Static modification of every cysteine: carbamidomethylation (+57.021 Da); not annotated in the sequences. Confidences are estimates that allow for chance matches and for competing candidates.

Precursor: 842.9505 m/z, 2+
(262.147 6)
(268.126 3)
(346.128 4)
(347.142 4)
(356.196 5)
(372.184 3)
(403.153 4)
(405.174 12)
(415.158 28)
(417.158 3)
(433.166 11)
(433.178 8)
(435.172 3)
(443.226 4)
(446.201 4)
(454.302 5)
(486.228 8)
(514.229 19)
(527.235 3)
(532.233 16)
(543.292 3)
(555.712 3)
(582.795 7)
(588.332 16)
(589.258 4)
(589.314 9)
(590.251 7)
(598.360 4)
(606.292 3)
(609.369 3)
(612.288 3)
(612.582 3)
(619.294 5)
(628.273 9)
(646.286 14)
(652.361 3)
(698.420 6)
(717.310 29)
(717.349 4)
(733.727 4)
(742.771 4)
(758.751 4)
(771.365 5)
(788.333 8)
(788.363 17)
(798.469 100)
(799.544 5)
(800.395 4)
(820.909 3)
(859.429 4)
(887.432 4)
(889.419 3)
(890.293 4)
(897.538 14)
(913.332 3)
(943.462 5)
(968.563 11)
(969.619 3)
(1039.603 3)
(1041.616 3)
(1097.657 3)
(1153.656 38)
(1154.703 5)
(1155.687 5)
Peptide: [Gln->pyro-Glu]-QAYSVGGAAVPLPSASVK
How sure: strong, 90%
Modified residues: cyclisation to pyroglutamate on the N-terminus; Precursor error: +1.9 ppm; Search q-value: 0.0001; Protein: TonB-dependent receptor protein (CCNA_00224, A0A0H3C698); Residues: 356-373; Taxon: Caulobacter vibrioides
Peak annotations:
(262.147 6) "unknown"
(268.126 3) "unknown"
(346.128 4) "unknown"
(347.142 4) "unknown"
(356.196 5) "unknown"
(372.184 3) "unknown"
(403.153 4) "unknown"
(405.174 12) "a4+"
(415.158 28) "b4-H2O+"
(417.158 3) "unknown"
(433.166 11) "b4+"
(433.178 8) "unknown"
(435.172 3) "unknown"
(443.226 4) "unknown"
(446.201 4) "unknown"
(454.302 5) "unknown"
(486.228 8) "unknown"
(514.229 19) "b5-H2O+"
(527.235 3) "unknown"
(532.233 16) "b5+"
(543.292 3) "unknown"
(555.712 3) "unknown"
(582.795 7) "unknown"
(588.332 16) "y6+"
(589.258 4) "b6+"
(589.314 9) "unknown"
(590.251 7) "unknown"
(598.360 4) "unknown"
(606.292 3) "unknown"
(609.369 3) "unknown"
(612.288 3) "unknown"
(612.582 3) "unknown"
(619.294 5) "unknown"
(628.273 9) "b7-H2O+"
(646.286 14) "b7+"
(652.361 3) "unknown"
(698.420 6) "unknown"
(717.310 29) "b8+"
(717.349 4) "unknown"
(733.727 4) "unknown"
(742.771 4) "unknown"
(758.751 4) "unknown"
(771.365 5) "unknown"
(788.333 8) "unknown"
(788.363 17) "b9+"
(798.469 100) "y8+"
(799.544 5) "unknown"
(800.395 4) "unknown"
(820.909 3) "unknown"
(859.429 4) "a10+"
(887.432 4) "b10+"
(889.419 3) "unknown"
(890.293 4) "unknown"
(897.538 14) "y9+"
(913.332 3) "unknown"
(943.462 5) "unknown"
(968.563 11) "y10+"
(969.619 3) "unknown"
(1039.603 3) "y11+"
(1041.616 3) "unknown"
(1097.657 3) "unknown"
(1153.656 38) "y13+"
(1154.703 5) "unknown"
(1155.687 5) "unknown"

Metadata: The sample material stems from Caulobacter vibrioides NA1000. Conditions of this sample: strain: NA1000; medium: PYE. For digestion, trypsin was used. MS/MS acquired on timsTOF Pro.